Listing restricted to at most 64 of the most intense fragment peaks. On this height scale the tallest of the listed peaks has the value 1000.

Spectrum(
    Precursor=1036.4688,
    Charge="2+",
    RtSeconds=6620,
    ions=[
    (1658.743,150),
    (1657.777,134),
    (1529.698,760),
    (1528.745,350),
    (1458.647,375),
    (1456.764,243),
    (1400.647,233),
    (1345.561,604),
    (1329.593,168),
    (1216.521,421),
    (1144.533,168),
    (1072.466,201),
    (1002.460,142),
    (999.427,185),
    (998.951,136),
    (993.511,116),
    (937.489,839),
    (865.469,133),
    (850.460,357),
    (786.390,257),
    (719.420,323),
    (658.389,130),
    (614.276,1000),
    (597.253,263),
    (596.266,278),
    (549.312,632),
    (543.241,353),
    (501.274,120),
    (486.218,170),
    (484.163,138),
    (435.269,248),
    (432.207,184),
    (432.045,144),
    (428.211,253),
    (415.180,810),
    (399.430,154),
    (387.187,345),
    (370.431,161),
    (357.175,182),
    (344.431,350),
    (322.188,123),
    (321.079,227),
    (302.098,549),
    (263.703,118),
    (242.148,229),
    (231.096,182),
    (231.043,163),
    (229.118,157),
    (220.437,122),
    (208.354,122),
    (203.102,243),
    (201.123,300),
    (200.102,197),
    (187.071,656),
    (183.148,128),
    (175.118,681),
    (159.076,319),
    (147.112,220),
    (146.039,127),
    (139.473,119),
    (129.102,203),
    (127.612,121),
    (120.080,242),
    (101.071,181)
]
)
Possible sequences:
- DADLQAIC[Glutathione]SMGINLFR - good
Mods: glutathionylation on C8
Elemental formula: C85H138N24O30S3
Bond coverage: 13 of 15
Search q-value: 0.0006
Measured neutral mass: 2070.923 Da
Ions assigned:
immonium Q: 101.07
immonium F: 120.08
a2: 159.08
y1: 175.12
b2: 187.07
int(QA): 200.10
int(DL-CO): 201.12
int(DL): 229.12
int(LQ): 242.15
b3: 302.10
y2: 322.19
int(DLQ): 357.18
a4: 387.19
b4: 415.18
int(ADLQ): 428.21
y3: 435.27
b5: 543.24
y4: 549.31
b6-H2O: 596.27
b6-NH3: 597.25
b6: 614.28
y6: 719.42
y7: 850.46
y8: 937.49
y9: 1345.56
y10: 1458.65
y11: 1529.70

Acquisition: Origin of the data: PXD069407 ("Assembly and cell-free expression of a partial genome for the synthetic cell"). The sample: material: cell-free expression reaction (PURE system); time: 16 h at 37 °C; extract: tryptic digest. Proteins were subjected to digestion with trypsin. Measurements were performed with Q Exactive as the instrument.